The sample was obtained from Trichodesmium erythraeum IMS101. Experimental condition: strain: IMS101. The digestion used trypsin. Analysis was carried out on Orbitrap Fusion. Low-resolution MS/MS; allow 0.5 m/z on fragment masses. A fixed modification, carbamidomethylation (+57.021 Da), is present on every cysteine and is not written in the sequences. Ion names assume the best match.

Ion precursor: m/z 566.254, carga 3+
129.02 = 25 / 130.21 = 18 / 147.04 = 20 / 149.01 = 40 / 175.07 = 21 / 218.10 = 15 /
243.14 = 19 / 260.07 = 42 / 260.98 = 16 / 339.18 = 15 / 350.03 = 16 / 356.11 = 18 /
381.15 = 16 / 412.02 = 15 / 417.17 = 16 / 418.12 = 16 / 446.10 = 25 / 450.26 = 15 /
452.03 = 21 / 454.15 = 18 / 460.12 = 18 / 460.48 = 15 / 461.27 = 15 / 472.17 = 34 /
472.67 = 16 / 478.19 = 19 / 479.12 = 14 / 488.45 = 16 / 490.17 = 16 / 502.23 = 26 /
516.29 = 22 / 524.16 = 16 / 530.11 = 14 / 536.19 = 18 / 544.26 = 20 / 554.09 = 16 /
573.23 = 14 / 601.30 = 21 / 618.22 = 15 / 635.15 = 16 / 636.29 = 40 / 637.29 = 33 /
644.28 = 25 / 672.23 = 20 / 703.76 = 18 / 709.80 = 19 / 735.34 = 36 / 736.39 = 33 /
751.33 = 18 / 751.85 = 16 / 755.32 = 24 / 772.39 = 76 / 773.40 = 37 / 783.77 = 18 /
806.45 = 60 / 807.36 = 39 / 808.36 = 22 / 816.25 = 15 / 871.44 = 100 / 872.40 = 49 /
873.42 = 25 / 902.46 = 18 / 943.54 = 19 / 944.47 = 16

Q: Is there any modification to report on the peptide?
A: Yes, report oxidation on M3.

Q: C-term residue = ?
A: Lysine, written K.

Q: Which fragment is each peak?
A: 147.04 [y1]; 218.10 [y2]; 381.15 [y3]; 478.19 [y4]; 636.29 [y6]; 735.34 [y7]; 806.45 [y8]; 943.54 [y9]; 472.17 [y9²⁺]; 554.09 [b4]; 446.10 [b7²⁺]; 536.19 [b4-H2O]; 807.36 [y8 M+1]

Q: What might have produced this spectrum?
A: MCM[Oxidation]DSLHAVTGPYAK
Confidence in the match: fairly confident
Lower-ranked matches: M[Oxidation]CMDSLHAVTGPYAK (doubtful)
Too few site-determining ions to place the modification firmly.

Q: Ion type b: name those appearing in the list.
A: b4 and b7.